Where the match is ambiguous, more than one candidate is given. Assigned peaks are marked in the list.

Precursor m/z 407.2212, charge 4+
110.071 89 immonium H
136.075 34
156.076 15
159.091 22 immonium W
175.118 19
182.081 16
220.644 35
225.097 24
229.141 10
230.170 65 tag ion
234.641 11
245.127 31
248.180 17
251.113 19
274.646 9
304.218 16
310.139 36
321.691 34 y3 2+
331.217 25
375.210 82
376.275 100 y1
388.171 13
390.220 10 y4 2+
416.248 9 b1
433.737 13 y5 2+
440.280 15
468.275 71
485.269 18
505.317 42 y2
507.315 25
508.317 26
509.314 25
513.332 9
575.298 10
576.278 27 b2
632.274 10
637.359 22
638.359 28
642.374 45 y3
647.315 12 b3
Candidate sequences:
1. [+229.1629]-WC[+57.0215]AISHHEK[+229.1629] 99%
Modified residues: a TMT 6/10/11-plex tag on the N-terminus, carbamidomethylation on C2 and a TMT 6/10/11-plex tag on K9; Chemical formula: C67[13C]8H114N18[15N]2O18S; Monoisotopic mass: 1624.8550 Da; Precursor error: +0.4 ppm; Explained intensity: 41%; Protein match: Serotransferrin (TF, A0ABI7XZV6); Organism: Felis catus; Observed mass: 1624.856 Da; Order not fixed by the main ion series: none

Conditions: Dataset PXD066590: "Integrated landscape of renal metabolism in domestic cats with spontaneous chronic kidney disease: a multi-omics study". Biological source: Felis catus. Conditions of this sample: material: kidney cortex. The enzyme used for digestion was trypsin. Spectrometer: Orbitrap Fusion Lumos.